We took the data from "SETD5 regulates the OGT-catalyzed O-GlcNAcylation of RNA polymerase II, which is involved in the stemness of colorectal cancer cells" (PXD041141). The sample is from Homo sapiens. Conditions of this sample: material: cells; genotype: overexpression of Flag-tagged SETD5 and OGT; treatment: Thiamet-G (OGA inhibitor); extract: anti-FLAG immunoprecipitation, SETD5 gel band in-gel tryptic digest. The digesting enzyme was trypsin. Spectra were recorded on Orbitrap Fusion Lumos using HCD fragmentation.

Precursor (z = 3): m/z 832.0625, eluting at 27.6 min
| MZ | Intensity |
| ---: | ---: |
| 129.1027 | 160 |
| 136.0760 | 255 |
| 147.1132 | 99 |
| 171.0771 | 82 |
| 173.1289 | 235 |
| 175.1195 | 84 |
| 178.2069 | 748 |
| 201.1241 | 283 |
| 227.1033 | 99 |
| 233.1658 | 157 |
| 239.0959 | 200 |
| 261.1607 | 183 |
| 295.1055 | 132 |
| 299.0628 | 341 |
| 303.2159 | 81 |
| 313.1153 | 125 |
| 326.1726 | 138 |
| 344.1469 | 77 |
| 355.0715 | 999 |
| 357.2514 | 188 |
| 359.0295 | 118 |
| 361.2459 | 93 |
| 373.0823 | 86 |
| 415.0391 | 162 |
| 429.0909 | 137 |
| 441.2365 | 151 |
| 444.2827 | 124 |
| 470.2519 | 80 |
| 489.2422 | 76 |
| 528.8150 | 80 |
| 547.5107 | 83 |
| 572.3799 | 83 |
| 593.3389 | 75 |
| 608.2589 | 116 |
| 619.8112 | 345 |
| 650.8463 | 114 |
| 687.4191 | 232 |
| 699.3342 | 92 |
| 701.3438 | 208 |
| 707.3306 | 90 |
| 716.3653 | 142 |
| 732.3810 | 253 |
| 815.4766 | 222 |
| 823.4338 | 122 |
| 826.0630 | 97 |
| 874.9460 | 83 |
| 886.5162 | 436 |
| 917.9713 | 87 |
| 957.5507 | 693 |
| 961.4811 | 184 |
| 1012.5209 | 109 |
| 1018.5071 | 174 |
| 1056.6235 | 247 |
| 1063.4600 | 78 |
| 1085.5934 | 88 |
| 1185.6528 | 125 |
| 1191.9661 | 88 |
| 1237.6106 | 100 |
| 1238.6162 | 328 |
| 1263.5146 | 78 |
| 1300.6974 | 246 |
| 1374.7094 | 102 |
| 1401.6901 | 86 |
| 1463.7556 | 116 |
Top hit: QSNENSSSSSIC(cam)KDNADLLSPLK 0.90
Molecular formula: C100H168N30O42S; Precursor mass error: +0.1 ppm; Cleavages seen: 7 of 22; Protein: Histone-lysine N-methyltransferase SETD5 (SETD5, Q9C0A6); Protein's organism: Homo sapiens; Observed mass: 2493.166 Da; Cleavage: one end was not made by the enzyme; Order not shown by the fragments: Q1-E4, S7-K13, D14-L19, P21-L22
Peaks accounted for:
129.1027  y1-H2O
147.1132  y1
313.1153  b3-NH3
357.2514  y3
444.2827  y4
826.0630  precursor-H2O+++
917.9713  y17++
961.4811  y18++
1018.5071  y19++
1085.5934  y10
1263.5146  b12-H2O